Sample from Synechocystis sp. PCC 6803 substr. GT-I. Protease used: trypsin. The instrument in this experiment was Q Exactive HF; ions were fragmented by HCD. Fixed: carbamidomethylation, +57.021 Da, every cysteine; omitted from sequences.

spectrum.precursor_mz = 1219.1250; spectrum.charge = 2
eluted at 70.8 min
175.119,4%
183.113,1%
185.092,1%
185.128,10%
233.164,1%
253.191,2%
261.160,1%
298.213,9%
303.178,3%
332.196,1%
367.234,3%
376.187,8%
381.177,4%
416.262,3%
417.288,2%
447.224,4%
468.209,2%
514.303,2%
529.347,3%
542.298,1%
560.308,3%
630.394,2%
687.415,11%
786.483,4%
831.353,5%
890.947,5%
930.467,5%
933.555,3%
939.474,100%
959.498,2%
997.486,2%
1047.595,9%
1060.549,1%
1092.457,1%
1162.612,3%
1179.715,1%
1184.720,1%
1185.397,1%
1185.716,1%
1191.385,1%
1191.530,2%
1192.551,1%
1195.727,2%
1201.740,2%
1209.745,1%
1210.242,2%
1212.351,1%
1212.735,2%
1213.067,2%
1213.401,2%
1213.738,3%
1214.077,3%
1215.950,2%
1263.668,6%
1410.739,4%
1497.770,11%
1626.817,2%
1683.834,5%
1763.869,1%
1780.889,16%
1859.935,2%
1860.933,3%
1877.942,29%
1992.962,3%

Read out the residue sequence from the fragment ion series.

The precursor at m/z 1219.1250 with charge 2+ has a neutral mass of 2436.235 Da.

Reading from the C-terminal end, the y series starts at water plus a proton (19.018):
y1 175.119: +156.101 = R
y2 303.178: +128.059 = Q
y3 416.262: +113.084 = L/I
y4 529.347: +113.085 = L/I
y5 630.394: +101.047 = T
y6 687.415: +57.021 = G
y7 786.483: +99.068 = V
y8 933.555: +147.072 = F
y9 1047.595: +114.040 = N
y10 1162.612: +115.017 = D
y11 1263.668: +101.056 = T
y12 1410.739: +147.071 = F
y13 1497.770: +87.031 = S
y14 1626.817: +129.047 = E
y15 1683.834: +57.017 = G
y16 1780.889: +97.055 = P
y17 1877.942: +97.053 = P
y18 1992.962: +115.020 = D
Interval from the last y ion to the full peptide (MH+): 444.28 = a gap of unknown composition

We read the b series from the N-terminus, starting from a proton (1.007):
b2 185.128: +184.121 = a gap (could be A + L/I, in either order)
b3 298.213: +113.085 = L/I
b5 560.308: +262.095 = a gap (could be D + F, or M + M, in either order)

The complement of y 1992.962 lies 147.07 from b 298.213: F

Reading, N- to C-terminus: {184.121}LFDPPGESFTDNFVGTLLQR (unresolved stretches are given as masses). Any L could be I.

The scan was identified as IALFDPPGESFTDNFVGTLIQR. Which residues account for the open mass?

IA weighs 184.121, for the gap of 184.121.
Calculated mass 2436.233 Da; observed 2436.235 Da.

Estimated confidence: high
Marked peaks:
939.474 y17²⁺
1877.942 y17
1780.889 y16
687.415 y6
1497.770 y13
185.128 b2
1047.595 y9
298.213 b3
376.187 LFD internal
1263.668 y11
890.947 y16²⁺
1683.834 y15
930.467 y17-H2O²⁺
381.177 PPGE internal
1410.739 y12
447.224 ALFD internal
786.483 y7
175.119 y1
560.308 b5
1992.962 y18
303.178 y2
416.262 y3
1860.933 y17-H2O isotope
529.347 y4
933.555 y8
1162.612 y10
1859.935 y17-H2O
468.209 PPGES internal
1626.817 y14
630.394 y5
261.160 LF internal
332.196 ALF internal
542.298 b5-H2O
1763.869 y16-NH3
233.164 LF-CO internal